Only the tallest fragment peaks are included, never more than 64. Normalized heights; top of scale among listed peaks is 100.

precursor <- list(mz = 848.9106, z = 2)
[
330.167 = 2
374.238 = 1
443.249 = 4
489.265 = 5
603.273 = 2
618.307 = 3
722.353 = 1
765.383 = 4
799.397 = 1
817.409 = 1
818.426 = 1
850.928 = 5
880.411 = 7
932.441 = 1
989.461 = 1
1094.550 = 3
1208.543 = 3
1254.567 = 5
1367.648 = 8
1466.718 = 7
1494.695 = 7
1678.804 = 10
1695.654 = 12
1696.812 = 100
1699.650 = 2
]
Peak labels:
m/z 374.238: y4
m/z 489.265: y5 +D
m/z 618.307: y6 +E
m/z 765.383: y7 +F
m/z 880.411: y8 +D
m/z 1094.550: y9 +K(hib)
m/z 1254.567: y10 +C(cam)
m/z 1367.648: y11 +L
m/z 1466.718: y12 +V
m/z 330.167: b3 +TEV
m/z 443.249: b4 +L
m/z 603.273: b5 +C(cam)
m/z 817.409: b6 +K(hib)
m/z 932.441: b7 +D
m/z 1208.543: b9 +FE
m/z 799.397: b6-18
m/z 1696.812: prec
Ranking:
* TEVLC(cam)K(hib)DFEDGIGK	high, 90%
Mods: carbamidomethylation on C5 and hydroxyisobutyrylation on K6 | Calculated mass: 1695.8026 Da | Bond coverage: 9 of 13 | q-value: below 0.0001 | From protein: Carnitine O-palmitoyltransferase 2, mitochondrial (Cpt2, Q3UDA8) | Residues: 80-93 | Residues the ladder does not order: T1-E2, G11-K14

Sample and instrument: Sampled organism(s): Mus musculus. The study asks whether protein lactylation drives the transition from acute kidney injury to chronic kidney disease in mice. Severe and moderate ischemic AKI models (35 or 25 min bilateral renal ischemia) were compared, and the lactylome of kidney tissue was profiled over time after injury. The sample was digested using trypsin. Which instrument? timsTOF Pro. Peaks come from MaxQuant's processed lists, in which most multiply charged fragments are given as 1+.